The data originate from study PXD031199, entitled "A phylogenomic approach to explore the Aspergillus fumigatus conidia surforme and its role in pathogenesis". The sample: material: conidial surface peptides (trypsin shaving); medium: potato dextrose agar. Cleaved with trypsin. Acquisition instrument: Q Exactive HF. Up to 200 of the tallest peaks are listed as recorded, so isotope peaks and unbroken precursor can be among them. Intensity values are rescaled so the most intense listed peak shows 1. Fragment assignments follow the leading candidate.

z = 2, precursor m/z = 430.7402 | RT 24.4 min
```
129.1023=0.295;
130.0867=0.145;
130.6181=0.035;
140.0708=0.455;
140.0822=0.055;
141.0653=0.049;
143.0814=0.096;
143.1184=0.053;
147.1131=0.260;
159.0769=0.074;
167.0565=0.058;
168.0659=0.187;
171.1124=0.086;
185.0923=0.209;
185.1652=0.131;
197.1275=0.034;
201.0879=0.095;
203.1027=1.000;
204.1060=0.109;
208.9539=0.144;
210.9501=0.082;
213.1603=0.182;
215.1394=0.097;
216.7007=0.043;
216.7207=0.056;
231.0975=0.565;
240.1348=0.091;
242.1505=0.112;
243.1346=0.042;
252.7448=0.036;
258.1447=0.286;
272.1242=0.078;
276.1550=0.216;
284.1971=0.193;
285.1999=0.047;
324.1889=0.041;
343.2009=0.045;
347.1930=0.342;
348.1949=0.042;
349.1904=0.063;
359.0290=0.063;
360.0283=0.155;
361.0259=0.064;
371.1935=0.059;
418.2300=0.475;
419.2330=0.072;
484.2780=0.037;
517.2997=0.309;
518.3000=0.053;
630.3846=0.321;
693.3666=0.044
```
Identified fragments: {"147.1131": "y1 +K", "276.1550": "y2 +E", "347.1930": "y3 +A", "418.2300": "y4 +A", "517.2997": "y5 +V", "630.3846": "y6 +I", "231.0975": "b2 +TE", "129.1023": "y1-H2O", "130.0867": "y1-NH3", "258.1447": "y2-H2O", "203.1027": "a2", "143.0814": "internal AA", "143.1184": "internal VA-CO", "171.1124": "internal VA", "185.1652": "internal IV-CO", "201.0879": "internal AE", "213.1603": "internal IV", "215.1394": "internal EI-CO", "242.1505": "internal VAA", "243.1346": "internal EI", "272.1242": "internal AAE", "284.1971": "internal IVA", "371.1935": "internal VAAE", "204.1060": "a2 iso1", "285.1999": "internal IVA iso1", "348.1949": "y3 iso1", "419.2330": "y4 iso1", "518.3000": "y5 iso1"}
Sequences that fit:
* TEIVAAEK [99%]
Monoisotopic mass: 859.4651 Da
Error: +0.9 ppm
Residues whose order the peaks leave open: T1-E2